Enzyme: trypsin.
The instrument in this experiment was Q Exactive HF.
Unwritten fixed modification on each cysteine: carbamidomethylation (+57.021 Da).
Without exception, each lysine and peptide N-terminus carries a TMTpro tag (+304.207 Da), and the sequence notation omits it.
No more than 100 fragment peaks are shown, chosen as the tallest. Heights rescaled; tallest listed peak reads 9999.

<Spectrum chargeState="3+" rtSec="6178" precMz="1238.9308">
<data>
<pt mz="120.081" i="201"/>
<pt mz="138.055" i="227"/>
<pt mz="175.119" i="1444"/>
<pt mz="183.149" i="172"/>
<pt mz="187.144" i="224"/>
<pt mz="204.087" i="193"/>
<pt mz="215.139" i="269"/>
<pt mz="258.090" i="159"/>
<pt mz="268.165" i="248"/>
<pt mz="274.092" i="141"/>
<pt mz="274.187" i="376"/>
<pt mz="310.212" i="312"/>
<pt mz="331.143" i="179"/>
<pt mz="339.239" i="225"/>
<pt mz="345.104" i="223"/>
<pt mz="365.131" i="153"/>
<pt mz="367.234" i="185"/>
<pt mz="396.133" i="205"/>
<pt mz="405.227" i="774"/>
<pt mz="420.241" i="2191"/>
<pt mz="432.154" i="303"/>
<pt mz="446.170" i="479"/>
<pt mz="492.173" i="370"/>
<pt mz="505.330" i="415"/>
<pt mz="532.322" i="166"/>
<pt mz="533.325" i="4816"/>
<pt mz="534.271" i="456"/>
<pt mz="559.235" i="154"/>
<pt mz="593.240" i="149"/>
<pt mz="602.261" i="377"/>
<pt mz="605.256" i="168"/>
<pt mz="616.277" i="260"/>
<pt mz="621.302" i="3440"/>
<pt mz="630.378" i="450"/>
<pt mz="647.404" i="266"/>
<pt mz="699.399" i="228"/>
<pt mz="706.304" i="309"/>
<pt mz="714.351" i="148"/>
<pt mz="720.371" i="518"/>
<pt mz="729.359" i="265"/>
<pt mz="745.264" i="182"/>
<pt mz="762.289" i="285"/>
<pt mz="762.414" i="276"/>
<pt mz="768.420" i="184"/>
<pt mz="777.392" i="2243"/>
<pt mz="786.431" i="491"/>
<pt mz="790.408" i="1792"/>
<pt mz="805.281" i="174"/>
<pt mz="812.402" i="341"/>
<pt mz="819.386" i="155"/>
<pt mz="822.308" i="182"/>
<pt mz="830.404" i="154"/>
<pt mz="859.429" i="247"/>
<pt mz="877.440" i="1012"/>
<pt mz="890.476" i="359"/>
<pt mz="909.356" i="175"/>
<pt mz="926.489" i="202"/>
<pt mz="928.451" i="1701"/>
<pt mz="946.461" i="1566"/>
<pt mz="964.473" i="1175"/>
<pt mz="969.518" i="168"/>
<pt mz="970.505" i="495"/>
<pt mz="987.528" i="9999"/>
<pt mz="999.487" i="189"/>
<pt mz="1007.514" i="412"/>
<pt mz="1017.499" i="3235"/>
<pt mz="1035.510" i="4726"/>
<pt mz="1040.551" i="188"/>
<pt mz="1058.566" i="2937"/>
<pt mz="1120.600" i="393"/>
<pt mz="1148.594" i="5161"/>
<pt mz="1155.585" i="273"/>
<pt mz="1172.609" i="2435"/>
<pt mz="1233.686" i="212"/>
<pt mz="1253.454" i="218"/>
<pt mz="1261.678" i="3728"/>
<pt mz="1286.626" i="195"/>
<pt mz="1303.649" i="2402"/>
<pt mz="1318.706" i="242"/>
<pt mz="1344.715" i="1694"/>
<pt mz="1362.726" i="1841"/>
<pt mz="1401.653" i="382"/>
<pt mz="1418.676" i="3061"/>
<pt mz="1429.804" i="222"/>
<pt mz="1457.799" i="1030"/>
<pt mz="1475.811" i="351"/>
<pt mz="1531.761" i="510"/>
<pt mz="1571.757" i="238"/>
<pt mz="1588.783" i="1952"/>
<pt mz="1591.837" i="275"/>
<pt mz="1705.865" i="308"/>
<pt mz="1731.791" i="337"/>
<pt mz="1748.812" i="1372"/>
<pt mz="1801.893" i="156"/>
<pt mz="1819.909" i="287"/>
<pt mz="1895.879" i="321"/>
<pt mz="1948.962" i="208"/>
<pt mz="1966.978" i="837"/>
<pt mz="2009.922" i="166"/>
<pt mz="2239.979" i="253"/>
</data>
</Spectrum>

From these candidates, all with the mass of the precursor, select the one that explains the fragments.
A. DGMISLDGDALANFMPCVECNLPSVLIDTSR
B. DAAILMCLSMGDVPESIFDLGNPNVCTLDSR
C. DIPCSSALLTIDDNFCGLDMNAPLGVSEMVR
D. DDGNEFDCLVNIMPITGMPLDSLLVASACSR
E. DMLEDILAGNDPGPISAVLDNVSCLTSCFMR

Selected: C, DIPCSSALLTIDDNFCGLDMNAPLGVSEMVR. The matched b and y ions number 3 for A, 3 for B, 33 for C, 2 for D and 4 for E.

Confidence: very high
Peak labels: F immonium = 120.081; y(1) = 175.119; int(LT-CO) = 187.144; int(LT) = 215.139; int(PC) = 258.090; int(PLG) = 268.165; y(2) = 274.187; int(CGL) = 331.143; int(DDN) = 345.104; int(PLGV) = 367.234; y(3) = 405.227; b(1) = 420.241; int(PCSS) = 432.154; int(CGLD) = 446.170; int(DDNF) = 492.173; a(2) = 505.330; b(2) = 533.325; y(4) = 534.271; int(PCSSAL) = 616.277; y(5) = 621.302; b(3) = 630.378; y(6) = 720.371; a(4) = 762.414; y(7) = 777.392; b(4) = 790.408; b(5)-H2O = 859.429; b(5) = 877.440; y(8) = 890.476; b(6)-H2O = 946.461; b(6) = 964.473; y(9)-H2O = 969.518; y(9)-NH3 = 970.505; y(9) = 987.528; a(7) = 1007.514; b(7)-H2O = 1017.499; b(7) = 1035.510; y(10)-H2O = 1040.551; y(10) = 1058.566; a(8) = 1120.600; b(8) = 1148.594; y(11)-NH3 = 1155.585; y(11) = 1172.609; a(9) = 1233.686; b(9) = 1261.678; y(12)-NH3 = 1286.626; y(12) = 1303.649; b(10)-H2O = 1344.715; b(10) = 1362.726; y(13)-NH3 = 1401.653; y(13) = 1418.676; b(11)-H2O = 1457.799; b(11) = 1475.811; y(14) = 1531.761; y(15)-NH3 = 1571.757; y(15) = 1588.783; b(13) = 1705.865; y(16)-NH3 = 1731.791; y(16) = 1748.812; b(14)-H2O = 1801.893; b(14) = 1819.909; y(17) = 1895.879; b(15)-H2O = 1948.962; b(15) = 1966.978; y(18) = 2009.922; y(20) = 2239.979